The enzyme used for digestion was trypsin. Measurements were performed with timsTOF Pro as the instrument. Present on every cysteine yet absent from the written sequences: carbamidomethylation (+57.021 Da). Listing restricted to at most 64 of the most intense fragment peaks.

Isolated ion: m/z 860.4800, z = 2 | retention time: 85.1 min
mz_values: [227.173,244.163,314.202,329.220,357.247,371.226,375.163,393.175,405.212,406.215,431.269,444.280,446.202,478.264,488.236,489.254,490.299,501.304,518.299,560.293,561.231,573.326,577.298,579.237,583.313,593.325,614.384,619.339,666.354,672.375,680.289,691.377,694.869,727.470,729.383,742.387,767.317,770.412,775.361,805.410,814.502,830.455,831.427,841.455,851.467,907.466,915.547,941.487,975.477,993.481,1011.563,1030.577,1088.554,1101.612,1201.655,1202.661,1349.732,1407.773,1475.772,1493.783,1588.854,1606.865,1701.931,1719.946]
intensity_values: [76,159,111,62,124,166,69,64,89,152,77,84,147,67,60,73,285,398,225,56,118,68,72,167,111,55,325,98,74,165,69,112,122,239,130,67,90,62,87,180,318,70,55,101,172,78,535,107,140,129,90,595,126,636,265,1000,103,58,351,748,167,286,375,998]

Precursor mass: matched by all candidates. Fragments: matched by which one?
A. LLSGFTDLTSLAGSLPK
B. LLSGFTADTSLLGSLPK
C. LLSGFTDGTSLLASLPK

(B)
Counting the matched b and y ions gives 14 for A, 21 for B and 13 for C.

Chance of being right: 0.99
Identified fragments: 227.173: b(2); 244.163: y(2); 314.202: b(3); 357.247: y(3); 371.226: b(4); 393.175: internal SGFT; 405.212: internal LSGF; 444.280: y(4); 490.299: a(5); 501.304: y(5); 518.299: b(5); 593.325: y(12)-NH3++; 614.384: y(6); 619.339: b(6); 666.354: y(13)-H2O++; 672.375: b(7)-H2O; 694.869: y(14)-H2O++; 727.470: y(7); 805.410: b(8); 814.502: y(8); 851.467: parent-H2O++; 915.547: y(9); 975.477: b(10)-H2O; 993.481: b(10); 1030.577: y(10); 1088.554: b(11)-H2O; 1101.612: y(11); 1201.655: b(12)-H2O; 1202.661: y(12); 1349.732: y(13); 1475.772: y(15)-H2O; 1493.783: y(15); 1588.854: y(16)-H2O; 1606.865: y(16); 1719.946: parent